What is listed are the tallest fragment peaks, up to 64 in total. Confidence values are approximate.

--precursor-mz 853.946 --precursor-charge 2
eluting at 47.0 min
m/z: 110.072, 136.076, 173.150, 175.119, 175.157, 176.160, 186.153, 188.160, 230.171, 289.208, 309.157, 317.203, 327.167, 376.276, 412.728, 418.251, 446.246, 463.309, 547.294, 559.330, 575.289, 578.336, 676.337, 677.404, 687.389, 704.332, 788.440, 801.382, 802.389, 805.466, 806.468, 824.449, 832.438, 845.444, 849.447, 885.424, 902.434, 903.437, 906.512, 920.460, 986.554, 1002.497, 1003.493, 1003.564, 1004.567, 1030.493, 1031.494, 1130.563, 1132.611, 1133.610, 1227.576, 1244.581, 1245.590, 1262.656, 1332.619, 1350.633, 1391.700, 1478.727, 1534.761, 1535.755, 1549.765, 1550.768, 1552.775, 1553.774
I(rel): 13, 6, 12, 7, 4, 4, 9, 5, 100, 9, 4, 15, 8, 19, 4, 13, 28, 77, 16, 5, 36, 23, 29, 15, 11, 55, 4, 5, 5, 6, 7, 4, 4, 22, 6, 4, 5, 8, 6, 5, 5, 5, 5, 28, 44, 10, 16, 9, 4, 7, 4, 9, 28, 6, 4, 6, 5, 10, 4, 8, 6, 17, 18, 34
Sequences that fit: {"[TMT6plex]-SEEEPTQVDSK[TMT6plex]": "high"}
Modifications: a TMT 6/10/11-plex tag on the N-terminus and a TMT 6/10/11-plex tag on K11
Elemental formula: C66[13C]8H121N15[15N]2O28
Explained intensity: 59%
Ions assigned:
| m/z | ion |
|---|---|
| 230.171 | intact tag |
| 289.208 | a1 |
| 309.157 | internal PTQ-H2O |
| 317.203 | b1 |
| 327.167 | internal PTQ |
| 376.276 | y1 |
| 418.251 | a2 |
| 446.246 | b2 |
| 463.309 | y2 |
| 547.294 | a3 |
| 575.289 | b3 |
| 578.336 | y3 |
| 676.337 | a4 |
| 677.404 | y4 |
| 704.332 | b4 |
| 788.440 | y5-NH3 |
| 801.382 | b5 |
| 802.389 | b5 iso1 |
| 805.466 | y5 |
| 902.434 | b6 |
| 906.512 | y6 |
| 1002.497 | a7 |
| 1003.493 | a7 iso1 |
| 1003.564 | y7 |
| 1030.493 | b7 |
| 1132.611 | y8 |
| 1244.581 | b9 |

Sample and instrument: The sample was sourced from Drosophila melanogaster. Sample conditions: extract: iPOND streptavidin pull-down of EdU-labelled nascent chromatin; multiplexed conditions: EdU pulse and thymidine chase replicates. Digest: trypsin. The fragments were produced by HCD.